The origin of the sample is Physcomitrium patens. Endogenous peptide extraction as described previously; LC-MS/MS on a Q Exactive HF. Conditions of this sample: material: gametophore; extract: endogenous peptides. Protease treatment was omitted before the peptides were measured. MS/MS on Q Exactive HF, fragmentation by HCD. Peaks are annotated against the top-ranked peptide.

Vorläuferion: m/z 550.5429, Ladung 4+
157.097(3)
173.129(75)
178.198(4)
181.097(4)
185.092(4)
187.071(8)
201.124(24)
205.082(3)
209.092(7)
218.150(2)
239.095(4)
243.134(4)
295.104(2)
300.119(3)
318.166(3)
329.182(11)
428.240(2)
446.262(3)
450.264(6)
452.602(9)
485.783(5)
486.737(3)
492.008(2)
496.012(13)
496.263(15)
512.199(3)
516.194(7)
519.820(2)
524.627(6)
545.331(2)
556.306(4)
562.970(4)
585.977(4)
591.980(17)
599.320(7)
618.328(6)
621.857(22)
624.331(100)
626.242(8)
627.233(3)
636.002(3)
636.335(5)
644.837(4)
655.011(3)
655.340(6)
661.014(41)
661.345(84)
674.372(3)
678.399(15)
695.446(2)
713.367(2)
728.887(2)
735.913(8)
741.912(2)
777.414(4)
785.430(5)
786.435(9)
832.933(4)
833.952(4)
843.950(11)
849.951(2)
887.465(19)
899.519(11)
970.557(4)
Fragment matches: y2 = 205.082; y3 = 318.166; y4 = 446.262; y5 = 545.331; y6 = 674.372; y8 = 899.519; y8++ = 450.264; y9 = 970.557; y9++ = 485.783; y12++ = 621.857; y13++ = 678.399; y13+++ = 452.602; y14++ = 735.913; y15++ = 786.435; y15+++ = 524.627; y16++ = 843.950; y16+++ = 562.970; y17++ = 887.465; y17+++ = 591.980; y18+++ = 624.331; b2 = 201.124; b3 = 329.182; y2-H2O = 187.071; a2 = 173.129; int PS-CO = 157.097; int PS = 185.092; int IE = 243.134; int PSD = 300.119; int PSDTD = 516.194; int PKEVKI = 695.446
Peptide: SIQPSDTDLGSKAPKEVKIEG (99%)
Formula: C94H159N25O35; Calculated monoisotopic mass: 2198.1430 Da; Bond coverage: 15 of 20; Order not shown by the fragments: S1-I2, G10-K12, P14-K15, E20-G21